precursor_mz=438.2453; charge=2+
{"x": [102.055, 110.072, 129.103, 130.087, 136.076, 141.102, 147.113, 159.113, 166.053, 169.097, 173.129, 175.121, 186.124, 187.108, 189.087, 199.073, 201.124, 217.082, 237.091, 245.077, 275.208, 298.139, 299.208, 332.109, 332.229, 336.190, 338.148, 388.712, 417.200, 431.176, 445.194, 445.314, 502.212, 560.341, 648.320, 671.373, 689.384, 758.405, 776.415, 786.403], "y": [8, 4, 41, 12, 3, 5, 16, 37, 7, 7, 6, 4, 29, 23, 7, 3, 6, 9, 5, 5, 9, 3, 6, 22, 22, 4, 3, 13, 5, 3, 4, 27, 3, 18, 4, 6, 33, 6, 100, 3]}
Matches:
- VSDEAVKK [uncertain]
- VSEDAVKK [uncertain]
The order of two neighbouring residues is in doubt.
Precursor neutral mass: 874.476 Da
Assignments (first sequence):
imm(E) 102.06
y1-18 129.10
y1-17 130.09
y1 147.11
a2 159.11
b2-18 169.10
b2 187.11
internal DE-28 217.08
internal DE 245.08
y2 275.21
internal AVK 299.21
internal SDE 332.11
y6-18^2+ 336.19
y7^2+ 388.71
b4 431.18
y4 445.31
b5 502.21
y6-18 671.37
y6 689.38
y7-18 758.41
y7 776.42

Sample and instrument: Taxonomy: Homo sapiens. Conditions of this sample: strain: HCT116 (prey membrane proteins); material: streptavidin pull-down eluate; genotype: radD deletion F. nucleatum bait; treatment: bait: biotinylated F. nucleatum membrane proteins. Digestion protease: trypsin. Which instrument and fragmentation? Q Exactive HF and HCD.